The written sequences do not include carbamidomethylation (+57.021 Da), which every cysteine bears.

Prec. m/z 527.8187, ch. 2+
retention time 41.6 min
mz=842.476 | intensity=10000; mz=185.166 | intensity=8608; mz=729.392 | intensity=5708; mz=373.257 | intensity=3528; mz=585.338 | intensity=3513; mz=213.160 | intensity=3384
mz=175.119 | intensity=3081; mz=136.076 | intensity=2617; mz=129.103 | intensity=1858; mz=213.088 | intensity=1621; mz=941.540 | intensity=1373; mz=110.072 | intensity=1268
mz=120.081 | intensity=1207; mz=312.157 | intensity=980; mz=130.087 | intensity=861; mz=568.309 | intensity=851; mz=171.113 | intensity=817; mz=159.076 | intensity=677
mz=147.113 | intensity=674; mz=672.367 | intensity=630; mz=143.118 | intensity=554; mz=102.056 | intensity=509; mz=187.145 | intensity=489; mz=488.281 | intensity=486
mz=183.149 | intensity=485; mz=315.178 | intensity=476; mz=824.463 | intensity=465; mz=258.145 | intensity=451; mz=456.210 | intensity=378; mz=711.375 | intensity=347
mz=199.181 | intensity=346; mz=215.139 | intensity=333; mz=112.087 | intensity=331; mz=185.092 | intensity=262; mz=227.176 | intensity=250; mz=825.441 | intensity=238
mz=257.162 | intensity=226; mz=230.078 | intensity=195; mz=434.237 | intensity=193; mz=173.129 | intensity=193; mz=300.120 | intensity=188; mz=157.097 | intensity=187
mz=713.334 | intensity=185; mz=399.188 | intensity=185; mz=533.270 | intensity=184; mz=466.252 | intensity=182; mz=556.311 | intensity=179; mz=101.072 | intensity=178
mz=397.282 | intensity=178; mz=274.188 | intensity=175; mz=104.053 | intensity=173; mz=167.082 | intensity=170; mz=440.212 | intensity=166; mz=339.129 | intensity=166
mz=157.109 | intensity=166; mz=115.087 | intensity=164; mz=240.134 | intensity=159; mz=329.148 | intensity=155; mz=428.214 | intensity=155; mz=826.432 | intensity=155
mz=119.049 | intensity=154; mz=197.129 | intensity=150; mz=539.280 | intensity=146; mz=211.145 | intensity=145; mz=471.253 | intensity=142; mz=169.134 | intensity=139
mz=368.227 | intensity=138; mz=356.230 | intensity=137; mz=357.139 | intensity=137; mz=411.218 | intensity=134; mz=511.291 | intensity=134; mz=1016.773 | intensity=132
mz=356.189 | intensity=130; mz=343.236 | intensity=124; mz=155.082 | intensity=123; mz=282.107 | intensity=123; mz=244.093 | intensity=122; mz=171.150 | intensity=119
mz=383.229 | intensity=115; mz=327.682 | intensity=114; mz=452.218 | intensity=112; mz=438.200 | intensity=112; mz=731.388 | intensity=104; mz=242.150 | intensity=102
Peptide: IVLGSPDVVR - 0.99
PTMs: none
Error: +4.4 ppm
Intensity explained: 74%
Bonds covered: 9 of 9
Protein: DNA mismatch repair protein MutL (mutL, A0AA87NNM9)
Location: 277-286
Precursor neutral mass: 1053.623 Da
Fragment ions:
- Imm-R-NH3, 112.087
- int. LG-CO, 143.118
- int. SP-CO, 157.097
- y1-H2O, 157.109
- int. SP-H2O, 167.082
- int. LG, 171.113
- y1, 175.119
- int. SP, 185.092
- a2, 185.166
- int. PD, 213.088
- b2, 213.160
- int. LGS-H2O, 240.134
- y2-NH3, 257.162
- int. LGS, 258.145
- y2, 274.188
- int. SPD-H2O, 282.107
- int. SPD, 300.120
- int. PDV, 312.157
- y6-H2O²⁺, 327.682
- y3-NH3, 356.230
- int. GSPD, 357.139
- y3, 373.257
- int. SPDV, 399.188
- y4-NH3, 471.253
- y4, 488.281
- y5-NH3, 568.309
- y5, 585.338
- y6, 672.367
- y7-H2O, 711.375
- y7, 729.392
- y8-H2O, 824.463
- y8-NH3, 825.441
- y8, 842.476
- y9, 941.540

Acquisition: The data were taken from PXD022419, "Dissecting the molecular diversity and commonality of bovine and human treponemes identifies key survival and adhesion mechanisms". Experimental condition: material: cell pellet. Digestion protease: trypsin. The data come from Q Exactive.